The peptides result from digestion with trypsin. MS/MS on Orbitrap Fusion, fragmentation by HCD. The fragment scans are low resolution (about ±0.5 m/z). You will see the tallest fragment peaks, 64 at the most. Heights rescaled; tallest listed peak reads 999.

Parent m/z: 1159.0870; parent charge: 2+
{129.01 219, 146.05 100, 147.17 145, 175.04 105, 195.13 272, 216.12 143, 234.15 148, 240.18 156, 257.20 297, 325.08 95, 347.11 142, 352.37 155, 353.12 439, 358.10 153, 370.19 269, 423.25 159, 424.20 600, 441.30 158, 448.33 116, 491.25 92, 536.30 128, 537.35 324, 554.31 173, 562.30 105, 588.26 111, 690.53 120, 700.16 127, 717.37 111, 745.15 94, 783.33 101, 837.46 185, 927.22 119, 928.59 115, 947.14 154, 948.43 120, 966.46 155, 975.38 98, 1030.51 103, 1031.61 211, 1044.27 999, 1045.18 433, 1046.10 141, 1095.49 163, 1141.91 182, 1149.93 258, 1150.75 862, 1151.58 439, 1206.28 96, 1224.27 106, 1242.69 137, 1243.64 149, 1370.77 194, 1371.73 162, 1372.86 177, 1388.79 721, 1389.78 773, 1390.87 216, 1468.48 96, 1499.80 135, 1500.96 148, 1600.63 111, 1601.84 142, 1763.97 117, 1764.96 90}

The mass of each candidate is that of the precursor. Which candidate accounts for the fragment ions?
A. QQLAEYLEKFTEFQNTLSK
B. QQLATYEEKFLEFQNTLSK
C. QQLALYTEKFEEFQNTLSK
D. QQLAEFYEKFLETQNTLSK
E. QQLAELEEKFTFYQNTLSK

C
Looking at matched b and y ions, we get 13 for A, 12 for B, 20 for C, 12 for D and 10 for E.

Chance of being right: 0.99
Identified fragments:
147.17: y(1)
234.15: y(2)
347.11: y(3)
448.33: y(4)
562.30: y(5)
690.53: y(6)
837.46: y(7)
966.46: y(8)
1095.49: y(9)
1242.69: y(10)
1370.77: y(11)
1499.80: y(12)
1763.97: y(14)
257.20: b(2)
370.19: b(3)
441.30: b(4)
554.31: b(5)
717.37: b(6)
216.12: y(2)-H2O
948.43: y(8)-H2O
240.18: b(2)-NH3
353.12: b(3)-NH3
423.25: b(4)-H2O
424.20: b(4)-NH3
536.30: b(5)-H2O
537.35: b(5)-NH3
1149.93: precursor-H2O++
1371.73: y(11) isotope
1500.96: y(12) isotope
1764.96: y(14) isotope